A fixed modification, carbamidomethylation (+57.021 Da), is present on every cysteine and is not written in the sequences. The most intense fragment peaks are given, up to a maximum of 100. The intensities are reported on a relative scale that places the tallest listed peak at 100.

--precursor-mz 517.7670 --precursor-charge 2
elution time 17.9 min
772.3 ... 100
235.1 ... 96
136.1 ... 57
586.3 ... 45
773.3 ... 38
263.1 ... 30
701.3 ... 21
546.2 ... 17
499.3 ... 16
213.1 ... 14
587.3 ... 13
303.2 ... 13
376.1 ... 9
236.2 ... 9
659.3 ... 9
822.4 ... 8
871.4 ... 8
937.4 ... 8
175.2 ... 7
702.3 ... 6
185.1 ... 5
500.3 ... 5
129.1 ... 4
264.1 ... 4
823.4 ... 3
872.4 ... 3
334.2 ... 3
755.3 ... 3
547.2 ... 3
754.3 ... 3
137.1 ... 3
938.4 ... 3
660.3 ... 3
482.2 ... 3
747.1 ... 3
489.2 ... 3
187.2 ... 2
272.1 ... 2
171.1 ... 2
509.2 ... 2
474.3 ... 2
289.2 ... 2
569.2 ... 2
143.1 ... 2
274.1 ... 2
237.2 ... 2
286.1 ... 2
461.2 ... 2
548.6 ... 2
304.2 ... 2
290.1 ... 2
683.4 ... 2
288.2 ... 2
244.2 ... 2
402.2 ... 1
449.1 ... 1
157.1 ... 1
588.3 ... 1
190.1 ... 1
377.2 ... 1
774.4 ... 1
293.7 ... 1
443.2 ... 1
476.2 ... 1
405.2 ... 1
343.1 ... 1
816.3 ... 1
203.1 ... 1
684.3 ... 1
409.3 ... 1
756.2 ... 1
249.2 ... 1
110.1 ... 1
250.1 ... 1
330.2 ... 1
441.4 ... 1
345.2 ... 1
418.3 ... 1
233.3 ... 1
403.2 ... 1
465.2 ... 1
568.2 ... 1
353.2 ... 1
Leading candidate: YVADSPINR
Certainty: 99%
Modified residues: none | Formula: C45H71N13O15 | Calculated monoisotopic mass: 1033.5193 Da | Matched intensity: 63% | Bonds covered: 7 of 8 | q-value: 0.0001 | Source protein: Nebulin (NEB, P20929) | Residues: 7085-7093 | Species: Homo sapiens | Precursor neutral mass: 1033.519 Da | Order not fixed by the main ion series: P6-I7
Ions assigned:
y1 175.2
y2 289.2
y4 499.3
y5 586.3
y6 701.3
y7 772.3
y8 871.4
b2 263.1
b3 334.2
y2-NH3 272.1
y4-NH3 482.2
y5-NH3 569.2
y7-H2O 754.3
y7-NH3 755.3
a2 235.1
y4 isotope 500.3
y5 isotope 587.3
y6 isotope 702.3
y7-NH3 isotope 756.2
y7 isotope 773.3
y8 isotope 872.4

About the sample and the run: The specimen is from Homo sapiens. Proteins were proteolysed with trypsin. The peptide ions were fragmented by HCD; the mass spectrometer was Orbitrap Fusion Lumos. Fragment tolerance: 0.5 m/z.